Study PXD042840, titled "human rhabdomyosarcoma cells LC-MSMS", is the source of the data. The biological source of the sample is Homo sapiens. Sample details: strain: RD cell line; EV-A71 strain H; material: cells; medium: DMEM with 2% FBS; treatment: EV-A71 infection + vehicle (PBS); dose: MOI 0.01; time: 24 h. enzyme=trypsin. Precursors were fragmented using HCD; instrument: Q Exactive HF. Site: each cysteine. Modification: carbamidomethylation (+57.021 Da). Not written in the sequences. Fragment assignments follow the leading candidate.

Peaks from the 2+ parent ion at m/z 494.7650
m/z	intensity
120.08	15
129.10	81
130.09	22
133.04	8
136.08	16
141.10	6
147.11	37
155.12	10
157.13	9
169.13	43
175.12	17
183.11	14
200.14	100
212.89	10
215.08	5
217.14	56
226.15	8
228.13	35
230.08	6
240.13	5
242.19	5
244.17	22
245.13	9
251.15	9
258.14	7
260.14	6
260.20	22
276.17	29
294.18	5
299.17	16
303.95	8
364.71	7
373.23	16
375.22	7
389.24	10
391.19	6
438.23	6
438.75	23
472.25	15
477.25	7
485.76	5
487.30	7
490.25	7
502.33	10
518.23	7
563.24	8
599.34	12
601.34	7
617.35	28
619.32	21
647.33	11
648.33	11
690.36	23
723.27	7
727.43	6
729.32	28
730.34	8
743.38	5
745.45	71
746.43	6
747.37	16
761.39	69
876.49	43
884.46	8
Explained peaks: 147.11 -> y1; 244.17 -> y2; 472.25 -> y5; 619.32 -> y6; 690.36 -> y7; 761.39 -> y8; 228.13 -> b2; 299.17 -> b3; 129.10 -> y1-H2O; 130.09 -> y1-NH3; 226.15 -> y2-H2O; 200.14 -> a2; 485.76 -> parent-H2O 2+; 120.08 -> Imm-F
Sequences that fit:
- NIAAFGGNPK (confident)
Share of listed intensity explained: 40%
Bond coverage: 6 of 9
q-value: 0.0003
Taxon: Homo sapiens
Stretches of unproven order: N1-I2, G6-N8
Probable co-eluting peptide: LMKEILDK (2+), giving 245.13 -> b2; 373.23 -> b3; 375.22 -> y3; 617.35 -> y5; 745.45 -> y6; 876.49 -> y7